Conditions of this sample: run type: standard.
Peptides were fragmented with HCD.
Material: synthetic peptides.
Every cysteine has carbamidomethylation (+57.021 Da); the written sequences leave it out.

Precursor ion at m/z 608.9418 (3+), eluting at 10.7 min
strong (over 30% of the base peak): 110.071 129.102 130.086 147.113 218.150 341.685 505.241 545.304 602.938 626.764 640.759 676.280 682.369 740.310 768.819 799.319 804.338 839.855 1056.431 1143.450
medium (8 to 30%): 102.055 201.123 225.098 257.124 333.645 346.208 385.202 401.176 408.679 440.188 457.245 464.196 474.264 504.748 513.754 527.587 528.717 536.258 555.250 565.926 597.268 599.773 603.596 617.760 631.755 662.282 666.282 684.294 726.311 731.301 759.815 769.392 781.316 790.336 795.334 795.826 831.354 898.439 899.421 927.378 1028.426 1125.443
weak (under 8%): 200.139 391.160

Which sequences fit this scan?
{"EDRGPEDQESHAQGAAK": 0.99}

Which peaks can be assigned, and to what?
799.319 is b7, 768.819 is b14++, 545.304 is y6, 804.338 is b15++, 129.102 is y1-H2O, 602.938 is parent-H2O+++, 147.113 is y1, 130.086 is y1-NH3, 110.071 is Imm-H, 505.241 is y10-NH3++, 1143.450 is b10, 218.150 is y2, 640.759 is b11++, 682.369 is y7, 341.685 is y7++, 740.310 is b13++, 1056.431 is b9, 839.855 is b16++, 676.280 is b12++, 385.202 is y8++, 769.392 is y8, 684.294 is b6, 631.755 is b11-H2O++, 927.378 is b8, 759.815 is b14-H2O++, 346.208 is y4, 781.316 is b7-H2O, 666.282 is b6-H2O, 565.926 is y16+++, 795.826 is b15-NH3++, 527.587 is y15+++, 1125.443 is b10-H2O, 401.176 is b3, 474.264 is y5, 504.748 is y10-H2O++, 898.439 is y9, 795.334 is b15-H2O++, 457.245 is y5-NH3, 831.354 is b16-NH3++, 1028.426 is a9, 440.188 is b4-H2O, 513.754 is y10++, 333.645 is b6-H2O++, 528.717 is b9++, 102.055 is a1, 225.098 is internal SH, 731.301 is b13-H2O++, 201.123 is y2-NH3, 555.250 is b5, 464.196 is b8++, 257.124 is internal AQG, 200.139 is y2-H2O, 391.160 is b7-H2O++